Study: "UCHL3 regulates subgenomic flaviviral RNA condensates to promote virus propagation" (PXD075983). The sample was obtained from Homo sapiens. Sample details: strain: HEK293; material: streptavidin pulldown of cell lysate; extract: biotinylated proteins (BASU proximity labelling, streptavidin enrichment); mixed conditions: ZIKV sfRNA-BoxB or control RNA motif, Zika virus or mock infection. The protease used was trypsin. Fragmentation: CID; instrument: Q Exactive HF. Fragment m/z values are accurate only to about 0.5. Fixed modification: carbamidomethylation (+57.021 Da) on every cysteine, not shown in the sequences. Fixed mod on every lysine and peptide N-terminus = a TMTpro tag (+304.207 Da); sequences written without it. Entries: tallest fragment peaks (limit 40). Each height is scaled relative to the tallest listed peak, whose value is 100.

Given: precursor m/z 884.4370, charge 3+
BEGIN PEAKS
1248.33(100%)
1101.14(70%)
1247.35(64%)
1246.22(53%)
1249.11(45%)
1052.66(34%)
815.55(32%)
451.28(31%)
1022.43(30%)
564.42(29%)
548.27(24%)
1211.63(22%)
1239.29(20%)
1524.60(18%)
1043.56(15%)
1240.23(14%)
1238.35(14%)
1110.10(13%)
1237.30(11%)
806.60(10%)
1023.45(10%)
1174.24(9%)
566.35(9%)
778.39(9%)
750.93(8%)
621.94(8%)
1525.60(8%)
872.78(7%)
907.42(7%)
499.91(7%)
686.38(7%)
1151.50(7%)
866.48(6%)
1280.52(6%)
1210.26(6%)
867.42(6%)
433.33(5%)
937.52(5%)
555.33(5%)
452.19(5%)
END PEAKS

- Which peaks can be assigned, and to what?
  451.28 (y1), 452.19 (y1 iso1), 499.91 (y3++), 548.27 (b2), 564.42 (y4++), 566.35 (y2), 621.94 (y5++), 686.38 (y6++), 750.93 (y7++), 778.39 (b4), 806.60 (y8-H2O++), 815.55 (y8++), 872.78 (y9++), 907.42 (b5), 937.52 (y10++), 1022.43 (b6), 1023.45 (b6 iso1), 1043.56 (b12++ or y12-H2O++), 1052.66 (y12++), 1101.14 (b13++), 1110.10 (y13++), 1151.50 (b7), 1280.52 (b8), 1524.60 (b10), 1525.60 (b10 iso1)

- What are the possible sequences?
  QDTEEDEEEDEKDK
Estimated confidence: secure

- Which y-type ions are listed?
  y1, y2, y3, y4, y5, y6, y7, y8, y9, y10, y12 and y13.

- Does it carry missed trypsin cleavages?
  Uncut after K12; total 1.

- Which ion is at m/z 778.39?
  Peak m/z 778.39 -> b4: the first 4 residues (QDTE), charge 1+.